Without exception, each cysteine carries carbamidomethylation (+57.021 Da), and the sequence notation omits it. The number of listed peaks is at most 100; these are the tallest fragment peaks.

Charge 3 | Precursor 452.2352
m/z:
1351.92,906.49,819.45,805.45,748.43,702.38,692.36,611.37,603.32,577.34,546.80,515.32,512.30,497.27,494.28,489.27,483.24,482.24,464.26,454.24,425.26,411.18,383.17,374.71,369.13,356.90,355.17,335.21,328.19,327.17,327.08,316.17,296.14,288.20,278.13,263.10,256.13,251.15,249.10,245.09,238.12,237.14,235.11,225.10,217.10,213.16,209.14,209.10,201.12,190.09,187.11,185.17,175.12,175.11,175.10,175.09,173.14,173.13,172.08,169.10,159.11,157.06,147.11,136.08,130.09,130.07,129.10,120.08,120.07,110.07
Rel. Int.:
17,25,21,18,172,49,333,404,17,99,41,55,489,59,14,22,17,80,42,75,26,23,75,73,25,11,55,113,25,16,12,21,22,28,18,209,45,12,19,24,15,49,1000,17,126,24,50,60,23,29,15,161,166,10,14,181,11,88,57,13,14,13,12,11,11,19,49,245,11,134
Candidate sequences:
- DFVSSAHVSHLR	almost certain, 99%
Mods: none
Theoretical neutral mass: 1353.6789 Da
Explained intensity: 62%
Backbone bonds with an ion: 9 of 11
Protein match: Transmembrane protein 53 (TMEM53, Q6P2H8)
Residues: 246-257
Protein's organism: Homo sapiens
Labelled peaks:
mz,ion
110.07,imm(H)
120.08,imm(F)
159.11,internal VS-CO
169.10,internal VS-H2O
175.12,y1
187.11,internal VS
209.10,internal AH
209.14,internal HV-CO
225.10,internal SH
235.11,a2
237.14,internal HV
245.09,b2-H2O
251.15,internal HL
263.10,b2
278.13,internal SAH-H2O
288.20,y2
296.14,internal SAH
374.71,y6++
383.17,internal SSAH
425.26,y3
494.28,y4-H2O
497.27,y9++
512.30,y4
546.80,y10++
611.37,y5
748.43,y6
906.49,y8

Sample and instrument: organism=Homo sapiens. Fragmentation used: HCD.